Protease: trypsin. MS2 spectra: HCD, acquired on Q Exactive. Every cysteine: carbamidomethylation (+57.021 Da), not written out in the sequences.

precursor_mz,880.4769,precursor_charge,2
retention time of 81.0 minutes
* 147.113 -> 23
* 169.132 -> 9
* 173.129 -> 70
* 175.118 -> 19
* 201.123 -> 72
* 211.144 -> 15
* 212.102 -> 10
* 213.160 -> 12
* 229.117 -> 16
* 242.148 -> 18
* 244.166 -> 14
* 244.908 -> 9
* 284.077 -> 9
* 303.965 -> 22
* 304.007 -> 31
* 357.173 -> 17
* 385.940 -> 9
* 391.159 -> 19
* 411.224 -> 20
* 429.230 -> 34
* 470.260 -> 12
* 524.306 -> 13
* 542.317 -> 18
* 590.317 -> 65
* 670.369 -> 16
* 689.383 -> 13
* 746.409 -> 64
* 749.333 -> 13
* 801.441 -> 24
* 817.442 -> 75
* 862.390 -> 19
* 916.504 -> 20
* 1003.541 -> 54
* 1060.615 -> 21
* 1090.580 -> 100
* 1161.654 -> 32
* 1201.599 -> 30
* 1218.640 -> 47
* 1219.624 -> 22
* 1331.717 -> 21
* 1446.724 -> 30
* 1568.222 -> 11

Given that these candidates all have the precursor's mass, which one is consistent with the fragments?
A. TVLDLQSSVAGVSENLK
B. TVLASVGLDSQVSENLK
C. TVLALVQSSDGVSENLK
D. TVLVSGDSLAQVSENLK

Option A. Count the b and y ions that match: 15 for A, 6 for B, 6 for C and 6 for D.

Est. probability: 99%
Marked peaks: 147.11 = y1; 590.32 = y5; 689.38 = y6; 746.41 = y7; 817.44 = y8; 916.50 = y9; 1003.54 = y10; 1090.58 = y11; 1218.64 = y12; 1331.72 = y13; 1446.72 = y14; 201.12 = b2; 429.23 = b4; 542.32 = b5; 670.37 = b6; 1201.60 = y12-NH3; 411.22 = b4-H2O; 524.31 = b5-H2O; 173.13 = a2; 213.16 = internal VL; 229.12 = internal LD; 242.15 = internal LQ; 470.26 = internal LDLQ